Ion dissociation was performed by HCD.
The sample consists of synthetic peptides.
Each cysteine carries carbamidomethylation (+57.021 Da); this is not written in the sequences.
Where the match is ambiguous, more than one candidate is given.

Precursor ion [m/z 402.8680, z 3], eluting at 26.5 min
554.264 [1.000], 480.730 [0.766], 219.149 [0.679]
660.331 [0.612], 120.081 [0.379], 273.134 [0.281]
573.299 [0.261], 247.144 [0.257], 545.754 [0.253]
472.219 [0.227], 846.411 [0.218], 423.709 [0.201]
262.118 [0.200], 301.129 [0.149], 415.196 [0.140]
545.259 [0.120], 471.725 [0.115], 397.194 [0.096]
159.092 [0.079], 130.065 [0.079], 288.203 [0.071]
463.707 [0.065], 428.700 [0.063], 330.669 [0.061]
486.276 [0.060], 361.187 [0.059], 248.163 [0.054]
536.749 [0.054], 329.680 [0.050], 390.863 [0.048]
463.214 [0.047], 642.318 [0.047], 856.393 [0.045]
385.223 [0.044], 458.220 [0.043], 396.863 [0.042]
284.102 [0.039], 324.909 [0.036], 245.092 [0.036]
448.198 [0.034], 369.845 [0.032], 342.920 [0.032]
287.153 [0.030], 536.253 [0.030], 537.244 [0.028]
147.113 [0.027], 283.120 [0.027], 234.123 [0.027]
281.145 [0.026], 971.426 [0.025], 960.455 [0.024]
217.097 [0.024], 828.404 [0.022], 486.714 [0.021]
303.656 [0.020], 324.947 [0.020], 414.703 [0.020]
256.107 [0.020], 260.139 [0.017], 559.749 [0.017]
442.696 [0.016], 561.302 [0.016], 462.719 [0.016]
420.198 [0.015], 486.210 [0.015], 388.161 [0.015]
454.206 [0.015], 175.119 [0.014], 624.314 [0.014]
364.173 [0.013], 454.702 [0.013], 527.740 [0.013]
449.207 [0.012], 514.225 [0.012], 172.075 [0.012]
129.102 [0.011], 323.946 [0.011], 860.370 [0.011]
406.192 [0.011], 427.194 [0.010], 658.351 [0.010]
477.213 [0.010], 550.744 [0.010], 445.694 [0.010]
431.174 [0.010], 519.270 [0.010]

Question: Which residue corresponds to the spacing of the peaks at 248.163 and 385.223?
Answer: It works out to 137.060, which fits histidine (H) (residue mass 137.059).

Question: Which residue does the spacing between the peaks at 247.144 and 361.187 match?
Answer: gap=114.043; residue=asparagine (N); residue mass=114.043

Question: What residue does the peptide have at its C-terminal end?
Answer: That is lysine (K).

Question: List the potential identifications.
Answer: VFNWSSTHTK, 0.99

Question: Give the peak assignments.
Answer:
- immonium F, 120.08
- y1-H2O, 129.10
- y1, 147.11
- immonium W, 159.09
- a2, 219.15
- internal FN-CO, 234.12
- b2, 247.14
- y2, 248.16
- internal FN, 262.12
- internal NW-CO, 273.13
- y5++, 287.15
- internal NW, 301.13
- y6++, 330.67
- b3, 361.19
- y9+++, 369.85
- y3, 385.22
- internal NWS, 388.16
- p-H2O+++, 396.86
- p-NH3+++, 397.19
- y7-H2O++, 414.70
- y7-NH3++, 415.20
- y7++, 423.71
- internal STHT, 427.19
- internal FNW, 448.20
- y8-H2O++, 471.73
- y8-NH3++, 472.22
- y8++, 480.73
- y9-H2O++, 545.26
- y9-NH3++, 545.75
- y9++, 554.26
- y5, 573.30
- y6-H2O, 642.32
- y6, 660.33
- y7-H2O, 828.40
- y7, 846.41
- y8, 960.46